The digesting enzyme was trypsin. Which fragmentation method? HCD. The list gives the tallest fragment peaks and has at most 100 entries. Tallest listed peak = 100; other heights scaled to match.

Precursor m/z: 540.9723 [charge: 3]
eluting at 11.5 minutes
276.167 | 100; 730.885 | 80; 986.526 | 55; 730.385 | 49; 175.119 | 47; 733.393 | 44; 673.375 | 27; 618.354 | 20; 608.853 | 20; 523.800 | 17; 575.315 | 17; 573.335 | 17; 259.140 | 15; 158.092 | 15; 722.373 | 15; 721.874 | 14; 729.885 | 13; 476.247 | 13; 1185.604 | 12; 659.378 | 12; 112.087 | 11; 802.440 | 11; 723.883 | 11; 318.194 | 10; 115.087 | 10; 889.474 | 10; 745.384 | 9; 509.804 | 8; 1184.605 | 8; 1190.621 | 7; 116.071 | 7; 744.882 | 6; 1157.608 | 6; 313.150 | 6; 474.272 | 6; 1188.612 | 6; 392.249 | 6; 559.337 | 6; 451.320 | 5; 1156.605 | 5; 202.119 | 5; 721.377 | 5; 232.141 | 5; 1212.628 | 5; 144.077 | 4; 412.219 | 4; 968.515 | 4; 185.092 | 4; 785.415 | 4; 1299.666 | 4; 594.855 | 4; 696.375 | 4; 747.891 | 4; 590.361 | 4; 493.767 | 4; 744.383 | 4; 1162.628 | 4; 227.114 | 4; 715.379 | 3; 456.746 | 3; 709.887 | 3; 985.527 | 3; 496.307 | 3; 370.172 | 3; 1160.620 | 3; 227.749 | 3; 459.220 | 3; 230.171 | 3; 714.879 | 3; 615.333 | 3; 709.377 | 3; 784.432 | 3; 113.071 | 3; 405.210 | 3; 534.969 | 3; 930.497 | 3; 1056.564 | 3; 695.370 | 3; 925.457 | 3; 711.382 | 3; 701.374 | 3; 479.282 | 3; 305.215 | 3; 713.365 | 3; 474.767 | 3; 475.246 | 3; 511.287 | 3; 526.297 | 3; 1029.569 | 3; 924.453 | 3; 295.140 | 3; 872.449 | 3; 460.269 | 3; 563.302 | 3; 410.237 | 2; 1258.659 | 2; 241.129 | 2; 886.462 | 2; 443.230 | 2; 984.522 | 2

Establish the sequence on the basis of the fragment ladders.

Since the precursor at m/z 540.9723 has charge 3+, its neutral mass is 1619.895 Da.

y series from the C-terminal end, starting value H2O + H+ (19.018):
y1 175.119: +156.101 = R
y2 276.167: +101.048 = T
y3 405.210: +129.043 = E
y4 476.247: +71.037 = A
y5 575.315: +99.068 = V
y7 802.440: +227.125 = possibly A + R, or L/I + N, or Q + V (order not shown)
y8 889.474: +87.034 = S
y9 986.526: +97.052 = P
Mass difference, last y ion to MH+: 634.38 = an unassigned stretch

b ions: N-terminus first, starting mass one proton (1.007):
b1 392.249: +391.242 = S with the terminal +304.21
b2 479.282: +87.033 = S

Between the cleavages of b 479.282 and y 986.526, by the precursor mass: 156.10 = R

Reading, N- to C-terminus: (+304.21)-SSRPS(227.125 Da)VAETR (unresolved stretches are given as masses).

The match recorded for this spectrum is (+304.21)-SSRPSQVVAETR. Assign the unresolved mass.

Gap 227.125 -> QV (227.127)
The peptide's calculated mass is 1619.892 Da.

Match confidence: 99%
Peak identities: imm. R-NH3 at 112.087; y1-NH3 at 158.092; y1 at 175.119; int PS at 185.092; y2-NH3 at 259.140; y2 at 276.167; int PSQ-H2O at 295.140; whole tag at 305.215; int PSQ at 313.150; b3 2+ at 318.194; b1 at 392.249; y3 at 405.210; b5 2+ at 410.237; int PSQV at 412.219; y4-NH3 at 459.220; y4 at 476.247; b2 at 479.282; y9 2+ at 493.767; int PSQVV at 511.287; b7 2+ at 523.800; prec-H2O 3+ at 534.969; y10-NH3 2+ at 563.302; b8 2+ at 573.335; y5 at 575.315; b9 2+ at 608.853; y11 2+ at 615.333; b3-NH3 at 618.354; b10 2+ at 673.375; b11-NH3 2+ at 715.379; y7-H2O at 784.432; y7-NH3 at 785.415; y7 at 802.440; y8-NH3 at 872.449; y8 at 889.474; b6-NH3 at 930.497; y9-H2O at 968.515; y9 at 986.526; b7-NH3 at 1029.569; y11-NH3 at 1212.628